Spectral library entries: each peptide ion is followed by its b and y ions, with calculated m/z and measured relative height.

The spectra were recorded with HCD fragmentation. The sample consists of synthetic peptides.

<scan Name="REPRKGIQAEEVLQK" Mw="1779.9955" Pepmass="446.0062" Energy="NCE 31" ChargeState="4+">
<MZ>647.85 286.15 388.26 483.29 583.33 616.37 518.80 487.32 275.17 147.11 499.29 745.41 697.38 242.15 816.45 419.26 432.23 244.17 362.71 539.30 270.16 753.92 346.21 322.53 194.63 334.20 465.26</MZ>
<h>100.0 85.0 85.0 82.0 72.0 72.0 71.0 60.0 41.0 39.0 29.0 29.0 28.0 26.0 21.0 19.0 18.0 9.0 9.0 9.0 8.0 8.0 5.0 3.0 2.0 2.0 2.0</h>
<assignment>"b11++" "b2+" "y3+" "b8++" "b10++" "y5+" "b9++" "y4+" "y2+" "y1+" "y13+++" "y6+" "b12++" "b6+++" "y7+" "b7++" "b11+++" "y4++" "b6++" "b4+" "b4++" "b13++" "b9+++" "b8+++" "y3++" "b5++" "b12+++"</assignment>
</scan>

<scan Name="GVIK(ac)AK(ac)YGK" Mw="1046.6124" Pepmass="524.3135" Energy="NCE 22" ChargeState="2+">
<MZ>446.27 608.34 778.45 891.53 440.29 270.18 367.20 537.30 157.10 204.13 389.73 511.32 681.43 844.49 147.11 495.80 901.51</MZ>
<h>100.0 33.0 27.0 17.0 15.0 12.0 12.0 12.0 11.0 10.0 9.0 7.0 6.0 4.0 3.0 2.0 2.0</h>
<assignment>"y7++" "y5+" "y6+" "y7+" "b4+" "b3+" "y3+" "y4+" "b2+" "y2+" "y6++" "b5+" "b6+" "b7+" "y1+" "y8++" "b8+"</assignment>
</scan>

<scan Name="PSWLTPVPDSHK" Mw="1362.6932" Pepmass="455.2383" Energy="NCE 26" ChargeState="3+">
<MZ>583.28 585.30 292.15 484.26 779.40 682.36 486.23 371.17 390.21 147.11 781.42 185.09 284.17</MZ>
<h>100.0 39.0 19.0 10.0 9.0 8.0 5.0 3.0 3.0 2.0 2.0 1.0 1.0</h>
<assignment>"y5+" "b5+" "y5++" "b4+" "y7+" "b6+" "y4+" "b3+" "y7++" "y1+" "b7+" "b2+" "y2+"</assignment>
</scan>

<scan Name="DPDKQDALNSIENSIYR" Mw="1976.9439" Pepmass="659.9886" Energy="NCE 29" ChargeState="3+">
<MZ>781.38 652.34 770.33 894.47 883.42 981.50 542.75 1095.54 338.18 538.30 764.35 175.12 499.23 1084.49 385.67 997.46 391.20 451.27 584.27 213.09 328.11 699.29 456.21 350.15 447.74 599.29 663.81</MZ>
<h>100.0 42.0 26.0 23.0 22.0 20.0 15.0 15.0 14.0 14.0 13.0 10.0 9.0 9.0 7.0 6.0 5.0 5.0 5.0 4.0 4.0 4.0 3.0 2.0 2.0 1.0 1.0</h>
<assignment>"y6+" "y5+" "b7+" "y7+" "b8+" "y8+" "b10++" "y9+" "y2+" "y4+" "b14++" "y1+" "b9++" "b10+" "b7++" "b9+" "y6++" "y3+" "b5+" "b2+" "b3+" "b6+" "b4+" "b6++" "y7++" "b11++" "b12++"</assignment>
</scan>

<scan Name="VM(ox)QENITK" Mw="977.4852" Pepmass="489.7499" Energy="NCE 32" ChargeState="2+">
<MZ>732.39 440.22 879.42 248.16 247.11 604.33 475.29 147.11 731.34 361.24 618.26 375.17</MZ>
<h>100.0 57.5 47.1 46.0 42.5 36.8 26.4 25.3 8.0 5.7 5.7 4.6</h>
<assignment>"y6+" "y7++" "y7+" "y2+" "b2+" "y5+" "y4+" "y1+" "b6+" "y3+" "b5+" "b3+"</assignment>
</scan>

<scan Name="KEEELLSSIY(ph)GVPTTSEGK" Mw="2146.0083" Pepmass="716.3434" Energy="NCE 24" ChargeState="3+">
<MZ>719.36 360.18 875.45 665.30 1118.48 1329.60 742.40 916.46 1428.67 1029.55 616.28 829.43 629.31 636.79 659.80 622.30 714.84 521.26 703.32 818.43 204.13 371.70 516.23 1272.58</MZ>
<h>100.0 41.0 17.0 16.0 16.0 16.0 15.0 10.0 10.0 9.0 8.0 6.0 5.0 5.0 5.0 4.0 4.0 3.0 3.0 3.0 2.0 2.0 2.0 2.0</h>
<assignment>"y7+" "y7++" "y9+" "b11++" "y10+" "b11+" "b6+" "b8+" "b12+" "b9+" "y11++" "b7+" "b5+" "b10++" "y12++" "y6+" "b12++" "y5+" "y13++" "y8+" "y2+" "b6++" "b4+" "b10+"</assignment>
</scan>

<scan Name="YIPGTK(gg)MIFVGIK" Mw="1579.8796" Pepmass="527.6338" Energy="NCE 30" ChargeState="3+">
<MZ>652.87 277.15 563.36 317.22 147.11 676.44 416.29 807.48 260.20 575.84 604.35 1207.69 525.31 1049.62 1150.67</MZ>
<h>100.0 11.0 10.0 7.0 6.0 5.0 4.0 4.0 2.0 2.0 2.0 2.0 1.0 1.0 1.0</h>
<assignment>"y11++" "b2+" "y5+" "y3+" "y1+" "y6+" "y4+" "y7+" "y2+" "y9++" "y10++" "y10+" "y8++" "y8+" "y9+"</assignment>
</scan>

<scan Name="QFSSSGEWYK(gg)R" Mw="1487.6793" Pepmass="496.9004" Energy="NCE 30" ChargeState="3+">
<MZ>580.32 766.40 417.26 175.12 383.70 952.46 607.28 520.25 895.44 276.13 1039.50 290.66 476.74 448.22 723.29 563.77 537.23 594.25</MZ>
<h>100.0 69.0 49.0 32.0 17.0 13.0 10.0 9.0 8.0 7.0 7.0 6.0 6.0 5.0 5.0 4.0 3.0 3.0</h>
<assignment>"y3+" "y4+" "y2+" "y1+" "y4++" "y6+" "y9++" "y7++" "y5+" "b2+" "y7+" "y3++" "y6++" "y5++" "b7+" "y8++" "b5+" "b6+"</assignment>
</scan>

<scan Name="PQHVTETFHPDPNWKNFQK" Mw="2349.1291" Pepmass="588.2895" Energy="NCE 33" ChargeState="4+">
<MZ>531.28 588.79 226.12 637.32 536.28 1061.55 363.18 147.11 645.30 664.38 709.01 750.85 850.46 539.26 944.95 940.45 462.25 1273.63 422.24 275.17 793.38 829.91 964.50 430.54 705.85 994.49 1077.51 692.34 693.83 482.75 630.30 843.89 894.43 425.73 470.90 563.29 346.67</MZ>
<h>100.0 56.0 48.0 39.0 35.0 30.0 28.0 23.0 23.0 19.0 18.0 17.0 16.0 15.0 15.0 12.0 11.0 10.0 9.0 8.0 8.0 8.0 8.0 7.0 7.0 7.0 6.0 5.0 4.0 3.0 3.0 3.0 3.0 2.0 2.0 2.0 1.0</h>
<assignment>"y8++" "y9++" "b2+" "y10++" "y4+" "y8+" "b3+" "y1+" "b11++" "y5+" "y17+++" "b13++" "y6+" "b9++" "y15++" "b8+" "b4+" "y10+" "y3+" "y2+" "b7+" "y13++" "y7+" "b11+++" "y11++" "y16++" "b9+" "b6+" "b12++" "y7++" "y15+++" "b14++" "y14++" "y6++" "y11+++" "b5+" "b6++"</assignment>
</scan>